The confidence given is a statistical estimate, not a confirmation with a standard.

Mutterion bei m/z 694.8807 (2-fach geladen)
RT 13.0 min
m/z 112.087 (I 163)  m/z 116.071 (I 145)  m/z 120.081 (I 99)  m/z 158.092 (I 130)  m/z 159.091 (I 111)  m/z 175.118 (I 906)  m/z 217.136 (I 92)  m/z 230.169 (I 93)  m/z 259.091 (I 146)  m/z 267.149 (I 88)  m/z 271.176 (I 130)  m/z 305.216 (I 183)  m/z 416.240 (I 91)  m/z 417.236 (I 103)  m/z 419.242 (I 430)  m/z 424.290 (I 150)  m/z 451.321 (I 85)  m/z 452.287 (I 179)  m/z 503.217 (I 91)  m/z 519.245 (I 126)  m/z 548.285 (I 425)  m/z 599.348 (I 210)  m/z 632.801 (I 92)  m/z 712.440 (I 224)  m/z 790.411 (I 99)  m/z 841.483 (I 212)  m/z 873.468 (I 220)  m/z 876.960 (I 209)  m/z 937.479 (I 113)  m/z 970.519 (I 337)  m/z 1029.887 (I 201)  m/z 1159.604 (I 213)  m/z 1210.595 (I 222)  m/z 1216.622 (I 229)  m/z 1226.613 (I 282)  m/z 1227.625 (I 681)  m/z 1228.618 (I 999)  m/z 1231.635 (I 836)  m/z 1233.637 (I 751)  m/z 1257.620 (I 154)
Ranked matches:
  (+304.21)-FFIEEMIR 99%
Modifications: a TMTpro tag on the N-terminus | Formula: C59[13C]7H102N12[15N]2O16S | Calculated monoisotopic mass: 1387.7494 Da | Protein: UDP-glucose 4-epimerase (GALE, Q14376) | Protein's organism: Homo sapiens | Measured neutral mass: 1387.747 Da
Assignments: y1 at 175.118, y3 at 419.242, y4 at 548.285, y6 at 790.411, y7 at 937.479, b1 at 452.287, b2 at 599.348, b3 at 712.440, b4 at 841.483, b5 at 970.519, y1-NH3 at 158.092, y2-NH3 at 271.176, a1 at 424.290, internal-IEEM at 503.217, internal-FIEE at 519.245, imm R-NH3 at 112.087, imm F at 120.081, whole tag at 305.216

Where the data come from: The sample was obtained from Homo sapiens. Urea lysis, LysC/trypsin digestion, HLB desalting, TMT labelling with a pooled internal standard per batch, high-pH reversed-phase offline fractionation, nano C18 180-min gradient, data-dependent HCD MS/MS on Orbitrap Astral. Sample conditions: run type: fraction series; material: spinal cord tissue; extract: high-pH reversed-phase peptide fraction; fraction: 06. Digestion protease: trypsin. Instrument: Orbitrap Astral; fragmentation: HCD.